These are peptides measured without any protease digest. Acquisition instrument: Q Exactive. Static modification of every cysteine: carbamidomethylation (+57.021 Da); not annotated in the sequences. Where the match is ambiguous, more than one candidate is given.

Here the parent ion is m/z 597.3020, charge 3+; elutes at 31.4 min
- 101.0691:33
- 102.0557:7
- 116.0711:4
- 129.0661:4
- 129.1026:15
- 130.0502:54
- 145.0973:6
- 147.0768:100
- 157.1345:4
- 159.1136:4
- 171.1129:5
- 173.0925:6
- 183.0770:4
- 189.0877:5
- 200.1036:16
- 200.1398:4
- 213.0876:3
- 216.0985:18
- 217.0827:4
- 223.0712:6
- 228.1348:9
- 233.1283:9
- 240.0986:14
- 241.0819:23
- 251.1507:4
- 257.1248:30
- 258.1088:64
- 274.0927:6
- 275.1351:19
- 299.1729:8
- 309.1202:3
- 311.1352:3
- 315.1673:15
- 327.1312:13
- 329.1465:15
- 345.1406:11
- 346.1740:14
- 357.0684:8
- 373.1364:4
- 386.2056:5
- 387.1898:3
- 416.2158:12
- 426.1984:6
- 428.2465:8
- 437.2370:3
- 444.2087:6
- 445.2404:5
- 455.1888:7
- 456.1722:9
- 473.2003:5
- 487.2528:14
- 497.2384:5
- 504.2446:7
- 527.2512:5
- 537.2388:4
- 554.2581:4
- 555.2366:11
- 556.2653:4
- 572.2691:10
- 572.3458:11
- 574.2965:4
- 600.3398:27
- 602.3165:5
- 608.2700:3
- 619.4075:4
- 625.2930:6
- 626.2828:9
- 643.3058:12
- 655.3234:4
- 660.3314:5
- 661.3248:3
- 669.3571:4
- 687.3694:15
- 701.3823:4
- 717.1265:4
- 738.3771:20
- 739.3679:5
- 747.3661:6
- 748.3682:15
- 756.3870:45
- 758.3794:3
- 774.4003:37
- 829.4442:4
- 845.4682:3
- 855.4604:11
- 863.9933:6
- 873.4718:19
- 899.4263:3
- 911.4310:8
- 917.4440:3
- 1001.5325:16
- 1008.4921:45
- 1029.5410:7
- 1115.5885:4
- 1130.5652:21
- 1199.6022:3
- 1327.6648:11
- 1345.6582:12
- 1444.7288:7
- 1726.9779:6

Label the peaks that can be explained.
E immonium at 102.0557 | y1-H2O at 129.0661 | y1-NH3 at 130.0502 | a2 at 145.0973 | y1 at 147.0768 | internal VA at 171.1129 | b2 at 173.0925 | internal ES-CO at 189.0877 | internal AQ at 200.1036 | internal AK at 200.1398 | internal SQ at 216.0985 | internal ES at 217.0827 | internal VQ at 228.1348 | y2-H2O at 257.1248 | y2-NH3 at 258.1088 | y2 at 275.1351 | internal QVA at 299.1729 | internal AKD at 315.1673 | internal QES-H2O at 327.1312 | y3-NH3 at 329.1465 | internal QES at 345.1406 | y3 at 346.1740 | internal AKDA at 386.2056 | internal DALS at 387.1898 | b4 at 416.2158 | b9++ at 437.2370 | internal SVQE at 444.2087 | y4 at 445.2404 | internal QESQ at 473.2003 | b5 at 487.2528 | y5-NH3 at 556.2653 | a6 at 572.3458 | b6 at 600.3398 | y6-NH3 at 643.3058 | y6 at 660.3314 | b7-H2O at 669.3571 | b7 at 687.3694 | b8-H2O at 756.3870 | b15++ at 758.3794 | b8 at 774.4003 | b9-H2O at 855.4604 | b9 at 873.4718 | y8-H2O at 899.4263 | y8 at 917.4440 | b10 at 1001.5325 | b11 at 1130.5652 | b12-H2O at 1199.6022 | b13-H2O at 1327.6648 | b13 at 1345.6582 | b14 at 1444.7288

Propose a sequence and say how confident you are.
TAKDALSSVQESQVAQQ (confidence 99%)

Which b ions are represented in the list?
b2, b4, b5, b6, b7, b8, b9, b10, b11, b13, b14 and b15.

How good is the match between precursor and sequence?
The error is -0.7 ppm relative to the theoretical m/z of 597.3024.